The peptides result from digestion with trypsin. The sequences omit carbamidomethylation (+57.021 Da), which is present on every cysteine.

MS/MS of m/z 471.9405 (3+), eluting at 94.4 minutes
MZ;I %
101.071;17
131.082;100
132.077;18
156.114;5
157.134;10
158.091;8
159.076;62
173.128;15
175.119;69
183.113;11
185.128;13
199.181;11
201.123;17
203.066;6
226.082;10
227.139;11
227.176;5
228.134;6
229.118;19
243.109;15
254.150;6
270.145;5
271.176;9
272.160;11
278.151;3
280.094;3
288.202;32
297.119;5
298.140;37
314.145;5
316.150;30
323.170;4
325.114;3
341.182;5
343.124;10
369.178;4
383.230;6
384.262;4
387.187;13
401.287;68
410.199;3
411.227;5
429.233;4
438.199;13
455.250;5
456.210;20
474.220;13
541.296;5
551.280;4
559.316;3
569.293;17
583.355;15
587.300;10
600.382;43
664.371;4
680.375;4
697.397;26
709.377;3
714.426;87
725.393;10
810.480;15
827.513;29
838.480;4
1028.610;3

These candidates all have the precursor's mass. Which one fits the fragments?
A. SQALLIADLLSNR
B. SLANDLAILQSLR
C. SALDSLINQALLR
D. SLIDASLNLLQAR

C: SALDSLINQALLR.

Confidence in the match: confident
Fragment assignments: 131.082 = a2+; 714.426 = y6+; 175.119 = y1+; 401.287 = y3+; 159.076 = b2+; 600.382 = y5+; 298.140 = internal LDS-H2O; 288.202 = y2+; 316.150 = internal LDS; 827.513 = y7+; 697.397 = y6-NH3+; 456.210 = b5-H2O+; 229.118 = internal LD; 569.293 = b6-H2O+; 101.071 = immonium Q; 201.123 = internal SL; 810.480 = y7-NH3+; 173.128 = internal SL-CO; 583.355 = y5-NH3+; 243.109 = internal NQ; 474.220 = b5+; 387.187 = b4+; 185.128 = internal AL; 183.113 = internal SL-H2O; 199.181 = internal LI-CO; 272.160 = b3+; 587.300 = b6+; 157.134 = internal AL-CO; 271.176 = y2-NH3+; 158.091 = y1-NH3+; 203.066 = internal DS; 254.150 = b3-H2O+; 228.134 = internal IN; 314.145 = internal NQA; 227.176 = internal LI; 384.262 = y3-NH3+; 369.178 = b4-H2O+; 429.233 = internal LDSL